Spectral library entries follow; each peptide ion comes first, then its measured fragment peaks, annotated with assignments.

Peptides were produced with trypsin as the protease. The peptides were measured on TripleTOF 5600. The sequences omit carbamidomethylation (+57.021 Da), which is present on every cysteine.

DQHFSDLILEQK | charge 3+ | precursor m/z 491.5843
110.073  0.32 [immonium H]
120.081  0.12 [immonium F]
123.116  0.05
129.068  0.08
129.103  0.10 [y1-H2O]
130.084  0.10 [y1-NH3]
145.048  0.04
147.114  0.06 [y1]
199.180  0.06 [int. LI-CO]
202.107  0.19
212.107  0.05
215.140  0.06
221.100  0.08
227.135  0.04
227.174  0.06 [int. LI]
239.151  0.08
240.094  0.05
240.137  0.09
243.130  0.11
248.118  0.05
249.100  0.12
257.134  0.16
257.161  0.26 [y2-H2O]
258.145  0.46 [y2-NH3]
260.193  0.04
275.171  0.25 [y2]
284.685  0.04
285.132  0.15 [int. HF]
285.184  0.10
324.149  0.07
336.131  0.07
337.161  0.04
346.117  0.07
363.142  0.19 [b3-H2O]
364.121  0.05 [b3-NH3]
369.173  0.05
371.194  0.08 [int. LEQ]
381.149  0.31 [b3]
386.204  0.31 [y3-H2O]
399.185  0.05
404.213  0.14 [y3]
408.184  0.05
413.184  0.04 [b7-H2O^2+]
422.189  0.07 [b7^2+]
469.187  0.06
485.282  0.07
487.194  0.24 [int. HFSD]
488.182  0.04
500.219  0.05
511.203  0.05 [b4-NH3]
517.296  1.00 [y4]
528.216  0.15 [b4]
615.253  0.08 [b5]
630.381  0.38 [y5]
706.404  0.13
712.264  0.09 [b6-H2O]
730.278  0.55 [b6]
815.359  0.13
825.351  0.04 [b7-H2O]
826.342  0.05 [b7-NH3]
843.359  0.60 [b7]
850.567  0.05
956.455  0.17 [b8]
957.436  0.04
How sure: high, 99%

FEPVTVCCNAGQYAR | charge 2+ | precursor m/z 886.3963
127.037  0.05
175.125  0.05
177.071  0.05
197.130  0.10 [int. PV]
227.100  0.05
238.143  0.05
244.167  0.05
246.159  0.05 [y2]
249.125  0.15 [a2]
277.123  0.09 [b2]
280.169  0.09
298.168  0.08
360.188  0.08
363.181  0.05
369.191  0.05
379.177  0.08
406.178  0.08
409.223  0.20 [y3]
450.209  0.08
460.249  0.08
480.183  0.05
557.252  0.05
594.306  0.10 [y5]
652.286  0.05
655.337  0.08 [b6-H2O]
748.347  1.00 [y13^2+]
748.868  0.08
754.402  0.08
779.398  0.14 [y7]
798.041  0.08
804.421  0.08
836.566  0.09
841.342  0.08
939.399  0.10 [y8]
994.348  0.06
1039.574  0.08
1068.471  0.08
1084.584  0.06
1099.433  0.49 [y9]
1150.539  0.08
1198.483  0.18
1198.555  0.08
1199.501  0.10
1217.545  0.05
1231.497  0.06
1251.613  0.05
1281.517  0.08
1281.578  0.05 [y11-H2O]
1299.559  0.50 [y11]
1315.536  0.05
1366.598  0.08
1398.668  0.05
1474.559  0.05
1495.656  0.11 [y13]
1495.746  0.05
1529.592  0.03
1529.658  0.03
1543.664  0.03
1543.725  0.03
1771.410  0.16
1886.665  0.03
1937.772  0.03
How sure: high, 99%

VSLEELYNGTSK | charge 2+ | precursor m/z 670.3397
110.071  0.15
129.102  0.11 [y1-H2O]
136.078  0.09 [immonium Y]
155.082  0.07
159.088  0.07
169.098  0.06 [b2-H2O]
173.127  0.15
187.104  0.11 [b2]
190.985  0.07
215.139  0.25
216.138  0.09 [y2-H2O]
234.142  0.13 [y2]
243.137  0.26
259.097  0.11
282.183  0.22 [b3-H2O]
330.172  0.12
335.196  0.13 [y3]
337.177  0.09
364.274  0.15
372.177  0.13 [int. LEE]
392.208  0.26 [y4]
429.223  0.09
441.193  0.09
443.159  0.09
459.207  0.09 [int. SLEE]
506.252  0.51 [y5]
540.261  0.13 [b5-H2O]
558.277  0.12 [b5]
577.296  0.12 [y10^2+]
635.306  0.12
652.296  0.15 [y6-NH3]
661.345  0.09 [precursor-H2O^2+]
741.355  0.07
746.381  0.06
782.404  0.48 [y7]
874.343  0.07
893.452  0.09 [y8-H2O]
894.396  0.05
906.408  0.05
911.444  0.53 [y8]
1004.472  0.05
1022.471  0.22 [y9-H2O]
1023.402  0.05
1026.509  0.05
1040.492  1.00 [y9]
1106.552  0.12 [b10]
1135.559  0.19 [y10-H2O]
1153.563  0.26 [y10]
1163.543  0.05
1170.539  0.05
1190.623  0.05
1193.588  0.05 [b11]
1222.604  0.05 [y11-H2O]
1223.582  0.09 [y11-NH3]
1240.561  0.12
1240.618  0.40 [y11]
1338.976  0.11
1339.211  0.30
1705.641  0.02
1770.849  0.02
1803.807  0.02
1861.937  0.02
How sure: high, 99%